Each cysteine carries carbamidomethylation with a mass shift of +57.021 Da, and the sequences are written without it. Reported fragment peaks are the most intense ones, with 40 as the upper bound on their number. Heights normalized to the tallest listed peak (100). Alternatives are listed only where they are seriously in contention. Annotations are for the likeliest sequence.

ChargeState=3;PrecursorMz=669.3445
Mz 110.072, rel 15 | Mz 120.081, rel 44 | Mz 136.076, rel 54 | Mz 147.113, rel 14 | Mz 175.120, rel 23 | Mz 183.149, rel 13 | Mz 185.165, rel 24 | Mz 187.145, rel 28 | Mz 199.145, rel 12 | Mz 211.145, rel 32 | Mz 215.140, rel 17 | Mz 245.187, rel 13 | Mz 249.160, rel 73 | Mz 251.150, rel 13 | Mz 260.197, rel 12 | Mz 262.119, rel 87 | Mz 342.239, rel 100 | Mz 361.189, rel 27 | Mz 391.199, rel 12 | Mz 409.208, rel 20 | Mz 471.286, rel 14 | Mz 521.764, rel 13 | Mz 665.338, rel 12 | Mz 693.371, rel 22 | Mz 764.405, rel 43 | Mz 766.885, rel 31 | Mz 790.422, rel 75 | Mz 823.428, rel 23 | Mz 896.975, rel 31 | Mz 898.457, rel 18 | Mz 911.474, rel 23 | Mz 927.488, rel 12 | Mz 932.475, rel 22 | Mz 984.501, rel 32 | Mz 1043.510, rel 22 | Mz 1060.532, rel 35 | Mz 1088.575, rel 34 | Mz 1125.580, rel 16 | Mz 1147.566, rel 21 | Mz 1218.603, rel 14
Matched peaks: [(175.120, "y1 +R"), (693.371, "y7"), (790.422, "y8 +P"), (927.488, "y9 +H"), (984.501, "y10 +G"), (1147.566, "y11 +Y"), (1218.603, "y12 +A"), (766.885, "y16^2"), (823.428, "y17^2 +L"), (262.119, "b2 +FN"), (361.189, "b3 +V"), (391.199, "internal FAAT"), (110.072, "immonium H"), (120.081, "immonium F"), (136.076, "immonium Y")]
Candidate: FNVLGGSLAYGHPFAATGAR
Confidence: almost certain, 99%
Molecular formula: C92H136N26O25
Theoretical neutral mass: 2005.0170 Da
Matched intensity: 43%
Protein match: 3-ketoacyl-CoA thiolase (fadI, Q9KT59)
Residues: 380-399
Neutral mass: 2005.012 Da

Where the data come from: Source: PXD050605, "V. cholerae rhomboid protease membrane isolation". Origin (species): Vibrio cholerae O1 biovar El Tor str. N16961. Cells lysed by French Press, membranes pelleted by ultracentrifugation, SDS-PAGE gel cut into 10 bands, in-gel trypsin digestion, nanoLC-MS/MS on Orbitrap Fusion Lumos, data-dependent acquisition. Experimental condition: strain: N16961; material: membrane fraction; fraction: gel band 10. enzyme=trypsin. What were the spectra measured on? Orbitrap Fusion Lumos.